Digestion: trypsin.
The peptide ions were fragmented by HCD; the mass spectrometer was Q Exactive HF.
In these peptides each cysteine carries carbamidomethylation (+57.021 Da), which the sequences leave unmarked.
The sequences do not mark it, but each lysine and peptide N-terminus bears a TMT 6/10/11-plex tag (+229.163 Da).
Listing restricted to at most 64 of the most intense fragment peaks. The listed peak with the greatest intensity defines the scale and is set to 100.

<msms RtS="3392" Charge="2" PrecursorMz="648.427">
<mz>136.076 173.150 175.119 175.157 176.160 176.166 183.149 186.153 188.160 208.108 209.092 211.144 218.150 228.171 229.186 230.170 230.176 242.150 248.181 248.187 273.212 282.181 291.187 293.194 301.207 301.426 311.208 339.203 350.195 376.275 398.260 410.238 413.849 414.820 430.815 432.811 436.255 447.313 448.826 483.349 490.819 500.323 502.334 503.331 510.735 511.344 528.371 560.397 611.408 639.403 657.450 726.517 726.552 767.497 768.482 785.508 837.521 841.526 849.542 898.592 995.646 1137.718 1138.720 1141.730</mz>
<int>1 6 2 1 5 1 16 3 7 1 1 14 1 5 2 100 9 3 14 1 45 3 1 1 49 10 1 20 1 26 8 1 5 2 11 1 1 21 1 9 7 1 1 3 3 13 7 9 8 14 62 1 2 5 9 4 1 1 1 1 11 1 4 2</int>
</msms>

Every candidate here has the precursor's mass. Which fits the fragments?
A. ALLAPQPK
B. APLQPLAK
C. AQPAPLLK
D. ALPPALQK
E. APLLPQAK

Final answer: B, APLQPLAK. The counts of b and y ions that match are 3 for A, 12 for B, 3 for C, 5 for D and 9 for E.

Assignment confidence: 99%
Peak assignments: internal PL-CO at 183.149 | internal PL at 211.144 | tag ion at 230.170 | internal LQ at 242.150 | a1+ at 273.212 | internal PLA at 282.181 | b1+ at 301.207 | internal PLQ at 339.203 | y1+ at 376.275 | b2+ at 398.260 | internal QPLA at 410.238 | internal PLQP at 436.255 | y2+ at 447.313 | a3+ at 483.349 | b3+ at 511.344 | y3+ at 560.397 | a4+ at 611.408 | b4+ at 639.403 | y4+ at 657.450 | y5-NH3+ at 768.482 | y5+ at 785.508 | b6+ at 849.542 | y6+ at 898.592 | y7+ at 995.646